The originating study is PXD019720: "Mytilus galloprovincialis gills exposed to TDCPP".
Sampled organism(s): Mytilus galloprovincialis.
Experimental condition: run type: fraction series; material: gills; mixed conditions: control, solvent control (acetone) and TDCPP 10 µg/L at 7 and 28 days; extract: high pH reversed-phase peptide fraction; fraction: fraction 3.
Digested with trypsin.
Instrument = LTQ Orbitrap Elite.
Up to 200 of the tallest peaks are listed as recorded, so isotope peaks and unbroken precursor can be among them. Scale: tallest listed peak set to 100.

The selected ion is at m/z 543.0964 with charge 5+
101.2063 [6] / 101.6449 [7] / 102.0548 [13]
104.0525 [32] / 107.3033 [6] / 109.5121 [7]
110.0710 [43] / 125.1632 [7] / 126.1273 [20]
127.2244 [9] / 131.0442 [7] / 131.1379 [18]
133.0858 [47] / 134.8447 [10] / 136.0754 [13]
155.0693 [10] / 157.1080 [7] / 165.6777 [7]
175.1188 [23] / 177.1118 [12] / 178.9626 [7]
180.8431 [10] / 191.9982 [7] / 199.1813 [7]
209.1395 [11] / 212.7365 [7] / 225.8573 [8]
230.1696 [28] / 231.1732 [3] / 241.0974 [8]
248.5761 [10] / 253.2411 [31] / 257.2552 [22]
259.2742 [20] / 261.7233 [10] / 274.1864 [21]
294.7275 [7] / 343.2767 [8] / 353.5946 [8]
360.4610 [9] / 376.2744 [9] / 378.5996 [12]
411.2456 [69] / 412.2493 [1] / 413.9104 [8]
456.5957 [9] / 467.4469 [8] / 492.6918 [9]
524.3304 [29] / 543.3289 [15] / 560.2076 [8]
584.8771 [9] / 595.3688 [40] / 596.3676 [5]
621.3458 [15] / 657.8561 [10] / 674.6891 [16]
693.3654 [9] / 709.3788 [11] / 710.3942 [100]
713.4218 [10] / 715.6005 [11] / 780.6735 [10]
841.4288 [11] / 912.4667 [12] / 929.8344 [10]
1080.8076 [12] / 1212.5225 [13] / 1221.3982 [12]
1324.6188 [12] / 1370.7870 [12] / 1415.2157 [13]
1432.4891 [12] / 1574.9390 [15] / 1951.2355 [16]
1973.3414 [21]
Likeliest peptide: [+229.1629]-DREEK[+229.1629]EQALIEAMN[+0.9840]AIHVR (0.90)
Mods: a TMT 6/10/11-plex tag on the N-terminus, a TMT 6/10/11-plex tag on K5 and deamidation on N14
Theoretical neutral mass: 2710.4478 Da
Precursor error: -0.8 ppm
Share of listed intensity explained: 42%
Residues the ladder does not order: D1-E11
Peak identities:
710.3942  y6
411.2456  y3
110.0710  imm H
595.3688  y5
104.0525  imm M
524.3304  y4
230.1696  intact tag
175.1188  y1
274.1864  y2
126.1273  reporter ion
131.1379  reporter ion
102.0548  imm E
912.4667  y8
841.4288  y7
693.3654  y6-NH3
157.1080  y1-H2O
596.3676  y5 iso1
231.1732  intact tag iso1
412.2493  y3 iso1